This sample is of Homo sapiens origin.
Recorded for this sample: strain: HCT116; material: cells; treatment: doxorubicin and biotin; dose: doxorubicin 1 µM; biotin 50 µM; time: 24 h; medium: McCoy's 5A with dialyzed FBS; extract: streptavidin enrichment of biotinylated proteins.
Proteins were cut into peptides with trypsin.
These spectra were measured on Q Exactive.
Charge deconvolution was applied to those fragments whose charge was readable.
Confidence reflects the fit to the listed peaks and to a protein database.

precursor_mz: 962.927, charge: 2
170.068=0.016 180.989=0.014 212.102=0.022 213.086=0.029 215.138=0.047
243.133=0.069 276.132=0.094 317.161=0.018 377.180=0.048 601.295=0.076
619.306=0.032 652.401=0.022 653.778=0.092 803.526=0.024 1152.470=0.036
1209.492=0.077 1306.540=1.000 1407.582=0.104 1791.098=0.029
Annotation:
- 1306.540: y12
- 1407.582: y13
- 276.132: int FQ
- 653.778: y12^2
- 1209.492: y11
- 601.295: b5-H2O
- 243.133: b2
- 377.180: int FQT
- 215.138: a2
- 1152.470: y10
- 619.306: b5
ID: ELFQTPGPSEESMTDEK
Assignment confidence: 0.90
Formula: C81H125N19O33S | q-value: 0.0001 | Source protein: Proliferation marker protein Ki-67 (MKI67, P46013) | Organism: Homo sapiens | Observed mass: 1923.839 Da | Order not fixed by the main ion series: E1-L2, F3-Q4, P8-K17